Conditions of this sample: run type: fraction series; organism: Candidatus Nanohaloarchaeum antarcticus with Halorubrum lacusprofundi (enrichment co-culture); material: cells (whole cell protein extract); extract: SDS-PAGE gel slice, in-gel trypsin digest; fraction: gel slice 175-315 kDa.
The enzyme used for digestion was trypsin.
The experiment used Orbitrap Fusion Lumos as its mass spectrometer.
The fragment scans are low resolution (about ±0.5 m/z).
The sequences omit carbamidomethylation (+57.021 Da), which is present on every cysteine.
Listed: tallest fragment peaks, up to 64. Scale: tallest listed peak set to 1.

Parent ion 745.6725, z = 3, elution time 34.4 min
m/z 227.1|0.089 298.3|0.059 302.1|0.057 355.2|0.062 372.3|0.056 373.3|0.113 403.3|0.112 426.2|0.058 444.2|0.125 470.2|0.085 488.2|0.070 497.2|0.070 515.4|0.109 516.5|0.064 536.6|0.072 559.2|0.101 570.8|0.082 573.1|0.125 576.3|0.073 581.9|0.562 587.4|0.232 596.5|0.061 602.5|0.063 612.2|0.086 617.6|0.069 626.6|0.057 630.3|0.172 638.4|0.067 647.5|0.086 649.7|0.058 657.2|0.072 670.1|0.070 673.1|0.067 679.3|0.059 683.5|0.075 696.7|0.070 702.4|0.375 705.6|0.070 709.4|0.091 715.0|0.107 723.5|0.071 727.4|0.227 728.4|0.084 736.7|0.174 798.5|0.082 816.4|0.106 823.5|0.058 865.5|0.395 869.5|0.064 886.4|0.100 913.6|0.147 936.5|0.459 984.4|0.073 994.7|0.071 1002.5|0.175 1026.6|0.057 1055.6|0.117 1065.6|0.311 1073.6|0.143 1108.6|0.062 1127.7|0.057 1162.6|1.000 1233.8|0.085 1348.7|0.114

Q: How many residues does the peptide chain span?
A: A total of 22 residues.

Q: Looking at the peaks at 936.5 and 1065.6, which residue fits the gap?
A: For a gap of 129.1, the match is glutamate (E), with residue mass 129.0.

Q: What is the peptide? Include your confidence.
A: {"ATEAAADDAADAPEAYDALLDR": "very strong, 99%"}

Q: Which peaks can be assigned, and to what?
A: 403.3 -> y3 | 587.4 -> y5 | 702.4 -> y6 | 865.5 -> y7 | 936.5 -> y8 | 1065.6 -> y9 | 1162.6 -> y10 | 581.9 -> y10^2 | 1233.8 -> y11 | 617.6 -> y11^2 | 1348.7 -> y12 | 302.1 -> b3 | 373.3 -> b4 | 444.2 -> b5 | 515.4 -> b6 | 630.3 -> b7 | 816.4 -> b9 | 1002.5 -> b11 | 355.2 -> b4-H2O | 426.2 -> b5-H2O | 497.2 -> b6-H2O | 612.2 -> b7-H2O | 727.4 -> b8-H2O | 869.5 -> b10-H2O | 984.4 -> b11-H2O | 1055.6 -> b12-H2O | 1073.6 -> b12 or y21-H2O^2 | 728.4 -> b8-H2O+i

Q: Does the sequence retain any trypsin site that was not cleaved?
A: None were missed.